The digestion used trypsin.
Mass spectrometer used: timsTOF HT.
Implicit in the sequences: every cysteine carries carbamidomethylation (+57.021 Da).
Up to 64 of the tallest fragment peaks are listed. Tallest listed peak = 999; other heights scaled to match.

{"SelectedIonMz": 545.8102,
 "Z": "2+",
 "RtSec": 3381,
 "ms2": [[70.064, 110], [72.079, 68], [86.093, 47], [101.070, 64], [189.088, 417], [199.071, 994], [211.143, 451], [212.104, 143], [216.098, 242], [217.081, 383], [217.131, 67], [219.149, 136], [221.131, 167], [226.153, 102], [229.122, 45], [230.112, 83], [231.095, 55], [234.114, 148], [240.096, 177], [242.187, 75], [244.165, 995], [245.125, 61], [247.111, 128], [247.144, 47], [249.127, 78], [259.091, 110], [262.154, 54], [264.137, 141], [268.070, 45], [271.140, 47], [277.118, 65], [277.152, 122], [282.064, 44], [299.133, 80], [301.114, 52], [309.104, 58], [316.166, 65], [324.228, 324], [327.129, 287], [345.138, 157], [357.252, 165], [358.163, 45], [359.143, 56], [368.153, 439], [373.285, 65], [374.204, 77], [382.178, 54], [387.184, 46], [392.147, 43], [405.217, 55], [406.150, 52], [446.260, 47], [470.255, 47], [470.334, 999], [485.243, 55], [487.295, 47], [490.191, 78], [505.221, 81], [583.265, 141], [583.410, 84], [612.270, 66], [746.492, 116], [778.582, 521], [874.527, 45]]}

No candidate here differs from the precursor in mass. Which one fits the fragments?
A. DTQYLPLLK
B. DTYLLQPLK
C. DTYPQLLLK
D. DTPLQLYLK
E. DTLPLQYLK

Choice A, DTQYLPLLK.

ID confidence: high
Explained peaks: immonium P at 70.064, immonium Q at 101.070, a2 at 189.088, b2-H2O at 199.071, b2 at 217.081, y2-H2O at 242.187, int(LPL) at 324.228, b3-H2O at 327.129, b3 at 345.138, y3 at 373.285, int(YLP) at 374.204, y4 at 470.334, b4-H2O at 490.191, y5 at 583.410, y6 at 746.492, y7 at 874.527